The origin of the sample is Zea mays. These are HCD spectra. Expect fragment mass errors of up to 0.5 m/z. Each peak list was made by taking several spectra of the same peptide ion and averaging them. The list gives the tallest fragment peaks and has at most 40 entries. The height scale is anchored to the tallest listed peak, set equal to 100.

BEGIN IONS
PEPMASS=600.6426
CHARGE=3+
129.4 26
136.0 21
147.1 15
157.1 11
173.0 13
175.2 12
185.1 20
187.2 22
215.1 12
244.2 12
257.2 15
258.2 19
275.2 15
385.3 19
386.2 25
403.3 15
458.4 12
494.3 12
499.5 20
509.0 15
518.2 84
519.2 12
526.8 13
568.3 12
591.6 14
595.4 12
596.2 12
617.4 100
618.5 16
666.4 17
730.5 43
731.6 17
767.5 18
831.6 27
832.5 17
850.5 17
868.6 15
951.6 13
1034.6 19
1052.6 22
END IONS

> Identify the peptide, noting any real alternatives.
ATLNHETTTTLVDQQK
Assignment confidence: confident

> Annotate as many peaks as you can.
617.4 = y5; 518.2 = y4; 730.5 = y6; 831.6 = y7; 1052.6 = b10-H2O; 385.3 = y3-H2O; 258.2 = a3 or y2-NH3; 767.5 = b7; 666.4 = b6; 850.5 = b8-H2O; 731.6 = y6 13C; 832.5 = y7 13C; 618.5 = y5 13C; 147.1 = y1; 403.3 = y3; 257.2 = y2-H2O; 868.6 = b8; 275.2 = y2; 173.0 = b2; 951.6 = b9-H2O; 519.2 = y4 13C

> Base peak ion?
Peak at m/z 617.4, assigned y5: the last 5 residues (VDQQK), charge 1+.

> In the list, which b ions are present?
b2, b6, b7 and b8.

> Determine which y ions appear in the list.
y1, y2, y3, y4, y5, y6 and y7.

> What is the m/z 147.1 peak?
m/z 147.1 represents y1, namely the last residue (K), charge 1+.